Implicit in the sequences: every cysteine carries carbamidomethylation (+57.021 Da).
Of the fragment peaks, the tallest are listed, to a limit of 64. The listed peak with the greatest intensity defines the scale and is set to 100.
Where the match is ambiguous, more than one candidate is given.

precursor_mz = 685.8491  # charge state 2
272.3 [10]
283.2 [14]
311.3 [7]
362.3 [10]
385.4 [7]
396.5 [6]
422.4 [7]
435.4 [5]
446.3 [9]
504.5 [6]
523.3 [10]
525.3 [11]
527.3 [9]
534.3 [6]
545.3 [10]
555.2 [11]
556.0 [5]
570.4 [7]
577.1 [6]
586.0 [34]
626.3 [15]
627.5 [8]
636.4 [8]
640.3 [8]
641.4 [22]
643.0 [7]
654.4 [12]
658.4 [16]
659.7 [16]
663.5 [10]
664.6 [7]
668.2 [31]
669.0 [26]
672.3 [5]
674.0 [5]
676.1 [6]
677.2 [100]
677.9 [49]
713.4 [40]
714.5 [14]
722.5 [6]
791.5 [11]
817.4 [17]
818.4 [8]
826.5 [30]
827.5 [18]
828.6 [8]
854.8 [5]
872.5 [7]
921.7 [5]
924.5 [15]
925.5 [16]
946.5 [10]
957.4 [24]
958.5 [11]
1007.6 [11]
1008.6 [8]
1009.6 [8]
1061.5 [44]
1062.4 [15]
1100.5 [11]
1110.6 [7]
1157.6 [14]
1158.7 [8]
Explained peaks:
362.3: y3
525.3: y4
626.3: y5
713.4: y6
826.5: y7
957.4: y8
1157.6: y10
636.4: y11++
545.3: b5
658.4: b6
570.4: y10-H2O++
283.2: b3-H2O
527.3: b5-H2O
640.3: b6-H2O
641.4: b6-NH3
677.2: precursor-H2O++
714.5: y6 13C
827.5: y7 13C
958.5: y8 13C
1158.7: y10 13C
Call: VNSLMLSTYSQK
How sure: 0.90
Close rivals: none
Modified residues: none
Formula: C59H99N15O20S
Monoisotopic mass: 1369.6912 Da
Share of listed intensity explained: 43%
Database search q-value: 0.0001

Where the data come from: Taxonomy: Magallana gigas. Sample details: material: gill mitochondria; extract: phosphoprotein-enriched mitochondrial proteins. Peptides were produced with trypsin as the protease. Fragment tolerance: 0.5 m/z.